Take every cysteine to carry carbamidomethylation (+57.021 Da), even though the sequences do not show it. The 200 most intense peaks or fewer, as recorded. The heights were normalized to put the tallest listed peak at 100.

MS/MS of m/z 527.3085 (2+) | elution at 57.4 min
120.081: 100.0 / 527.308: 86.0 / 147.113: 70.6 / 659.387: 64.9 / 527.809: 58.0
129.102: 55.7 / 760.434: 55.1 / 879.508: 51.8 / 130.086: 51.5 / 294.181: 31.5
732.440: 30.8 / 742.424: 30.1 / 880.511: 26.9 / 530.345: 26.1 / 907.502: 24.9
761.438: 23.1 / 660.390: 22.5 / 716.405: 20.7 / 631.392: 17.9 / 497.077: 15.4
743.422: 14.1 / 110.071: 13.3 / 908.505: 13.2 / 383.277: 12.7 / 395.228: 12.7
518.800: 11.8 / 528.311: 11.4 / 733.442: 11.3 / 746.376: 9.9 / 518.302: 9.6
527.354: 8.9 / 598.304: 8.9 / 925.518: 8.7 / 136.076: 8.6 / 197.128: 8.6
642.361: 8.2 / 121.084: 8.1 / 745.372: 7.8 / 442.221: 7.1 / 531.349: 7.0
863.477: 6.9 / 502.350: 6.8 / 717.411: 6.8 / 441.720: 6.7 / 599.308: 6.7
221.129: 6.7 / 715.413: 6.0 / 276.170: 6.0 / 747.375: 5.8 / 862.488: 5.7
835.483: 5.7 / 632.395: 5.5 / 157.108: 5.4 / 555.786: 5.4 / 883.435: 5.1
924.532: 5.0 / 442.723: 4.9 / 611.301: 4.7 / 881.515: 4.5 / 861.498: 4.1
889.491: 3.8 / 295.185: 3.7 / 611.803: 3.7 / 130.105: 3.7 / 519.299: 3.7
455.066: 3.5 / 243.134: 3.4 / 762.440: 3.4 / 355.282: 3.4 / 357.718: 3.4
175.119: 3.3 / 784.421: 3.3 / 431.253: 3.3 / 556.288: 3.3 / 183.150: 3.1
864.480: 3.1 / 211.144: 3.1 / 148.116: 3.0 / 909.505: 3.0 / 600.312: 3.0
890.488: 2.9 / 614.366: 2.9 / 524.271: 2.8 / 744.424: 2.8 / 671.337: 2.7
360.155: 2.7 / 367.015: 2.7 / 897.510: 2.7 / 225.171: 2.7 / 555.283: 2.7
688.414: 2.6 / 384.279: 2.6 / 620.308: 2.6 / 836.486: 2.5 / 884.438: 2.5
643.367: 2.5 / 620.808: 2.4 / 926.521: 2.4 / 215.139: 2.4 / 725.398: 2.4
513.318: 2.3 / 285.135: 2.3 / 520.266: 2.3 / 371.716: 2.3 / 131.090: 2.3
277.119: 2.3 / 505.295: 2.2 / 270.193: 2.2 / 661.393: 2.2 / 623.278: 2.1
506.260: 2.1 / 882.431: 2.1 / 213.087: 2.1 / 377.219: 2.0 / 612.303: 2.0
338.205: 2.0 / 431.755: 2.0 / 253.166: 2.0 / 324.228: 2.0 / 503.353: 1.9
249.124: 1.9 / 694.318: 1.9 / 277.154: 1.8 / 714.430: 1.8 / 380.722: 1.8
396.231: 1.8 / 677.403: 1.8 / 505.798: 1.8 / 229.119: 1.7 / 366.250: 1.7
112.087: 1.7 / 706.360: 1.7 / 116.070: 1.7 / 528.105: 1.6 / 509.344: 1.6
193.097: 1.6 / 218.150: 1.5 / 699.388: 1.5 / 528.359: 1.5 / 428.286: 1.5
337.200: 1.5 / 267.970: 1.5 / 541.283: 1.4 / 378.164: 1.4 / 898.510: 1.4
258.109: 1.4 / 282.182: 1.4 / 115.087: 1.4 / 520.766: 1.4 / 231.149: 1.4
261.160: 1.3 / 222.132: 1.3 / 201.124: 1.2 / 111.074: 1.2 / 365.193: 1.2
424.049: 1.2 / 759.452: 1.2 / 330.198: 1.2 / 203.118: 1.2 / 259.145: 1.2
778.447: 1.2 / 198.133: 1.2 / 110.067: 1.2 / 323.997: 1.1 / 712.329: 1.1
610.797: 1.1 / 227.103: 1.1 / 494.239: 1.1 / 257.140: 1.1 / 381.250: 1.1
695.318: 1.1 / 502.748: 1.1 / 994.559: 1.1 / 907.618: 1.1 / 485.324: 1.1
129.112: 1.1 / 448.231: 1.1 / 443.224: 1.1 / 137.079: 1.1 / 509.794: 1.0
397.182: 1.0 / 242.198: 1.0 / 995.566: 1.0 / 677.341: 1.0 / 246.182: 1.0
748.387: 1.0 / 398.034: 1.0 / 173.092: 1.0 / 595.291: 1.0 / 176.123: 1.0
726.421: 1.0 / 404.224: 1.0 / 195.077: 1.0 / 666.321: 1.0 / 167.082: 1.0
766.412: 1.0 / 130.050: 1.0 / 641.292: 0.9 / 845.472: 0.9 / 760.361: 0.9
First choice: RLLFETFK (99%)
Modifications: none
Theoretical neutral mass: 1052.6019 Da
Error: +0.6 ppm
Matched intensity: 74%
Bond coverage: 7 of 7
Ions assigned:
112.087  Imm-R-NH3
120.081  Imm-F
121.084  Imm-F M+1
129.102  y1-H2O
129.112  a1
130.086  y1-NH3
131.090  y1-NH3 M+1
147.113  y1
148.116  y1 M+1
221.129  TF-CO internal
222.132  TF-CO internal M+1
242.198  a2
249.124  TF internal
253.166  b2-NH3
261.160  LF internal
270.193  b2
276.170  y2-H2O
277.119  FE internal
277.154  y2-NH3
294.181  y2
295.185  y2 M+1
330.198  b5 2+
355.282  a3
360.155  FET-H2O internal
366.250  b3-NH3
371.716  b6-H2O 2+
377.219  y3-H2O
378.164  FET internal
380.722  b6 2+
383.277  b3
384.279  b3 M+1
395.228  y3
396.231  y3 M+1
502.350  a4
503.353  a4 M+1
506.260  y4-H2O
513.318  b4-NH3
518.302  precursor-H2O 2+
518.800  precursor-NH3 2+
519.299  precursor-NH3 2+ M+1
524.271  y4
527.308  precursor 2+
527.809  precursor 2+ M+1
528.311  precursor 2+ M+2
530.345  b4
531.349  b4 M+1
631.392  a5
632.395  a5 M+1
642.361  b5-NH3
643.367  b5-NH3 M+1
659.387  b5
660.390  b5 M+1
661.393  b5 M+2
671.337  y5
732.440  a6
733.442  a6 M+1
742.424  b6-H2O
743.422  b6-H2O M+1
744.424  b6-H2O M+2
760.434  b6
761.438  b6 M+1
762.440  b6 M+2
766.412  y6-H2O
784.421  y6
879.508  a7
880.511  a7 M+1
881.515  a7 M+2
889.491  b7-H2O
890.488  b7-H2O M+1
897.510  y7
898.510  y7 M+1
907.502  b7
908.505  b7 M+1
909.505  b7 M+2

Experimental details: Proteins were proteolysed with trypsin. Data were collected with HCD fragmentation on Orbitrap Exploris 480.